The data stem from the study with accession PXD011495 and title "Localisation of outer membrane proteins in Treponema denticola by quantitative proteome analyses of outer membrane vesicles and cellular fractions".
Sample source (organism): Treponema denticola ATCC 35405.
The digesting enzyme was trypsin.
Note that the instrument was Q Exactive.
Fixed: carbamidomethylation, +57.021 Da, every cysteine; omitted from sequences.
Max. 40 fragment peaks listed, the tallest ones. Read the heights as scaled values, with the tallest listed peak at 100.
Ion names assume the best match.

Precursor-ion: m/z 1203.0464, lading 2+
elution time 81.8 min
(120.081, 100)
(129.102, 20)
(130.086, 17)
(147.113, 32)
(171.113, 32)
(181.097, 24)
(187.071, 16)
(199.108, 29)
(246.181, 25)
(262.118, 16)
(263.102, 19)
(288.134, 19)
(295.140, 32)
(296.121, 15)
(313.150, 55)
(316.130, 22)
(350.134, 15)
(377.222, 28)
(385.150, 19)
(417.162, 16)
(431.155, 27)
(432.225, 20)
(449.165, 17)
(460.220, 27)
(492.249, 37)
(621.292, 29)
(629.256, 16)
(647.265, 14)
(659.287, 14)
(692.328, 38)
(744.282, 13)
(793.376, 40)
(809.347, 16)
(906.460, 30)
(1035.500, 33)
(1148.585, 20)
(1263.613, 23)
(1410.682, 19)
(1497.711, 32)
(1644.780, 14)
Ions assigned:
mz,ion
147.113,y1
246.181,y2
377.222,y3
492.249,y4
621.292,y5
692.328,y6
793.376,y7
906.460,y8
1035.500,y9
1148.585,y10
1263.613,y11
1410.682,y12
1497.711,y13
1644.780,y14
187.071,b2
449.165,b4
647.265,b6
129.102,y1-18
130.086,y1-17
316.130,b3-18
431.155,b4-18
629.256,b6-18
744.282,b7-17
171.113,PT-28 internal
181.097,PT-18 internal
199.108,PT internal
262.118,NF internal
263.102,FD internal
295.140,PTN-18 internal
313.150,PTN internal
350.134,SFD internal
417.162,TAED internal
460.220,PTNF internal
120.081,immonium F
What it could be: {"EGFDPTNFSFDIELTAEDMVK": "almost certain, 99%"}
Modifications: none; Intensity explained: 90%; Bond coverage: 17 of 20; Protein match: Late competence development protein ComFB (TDE_1406, Q73MV1); Protein positions: 190-210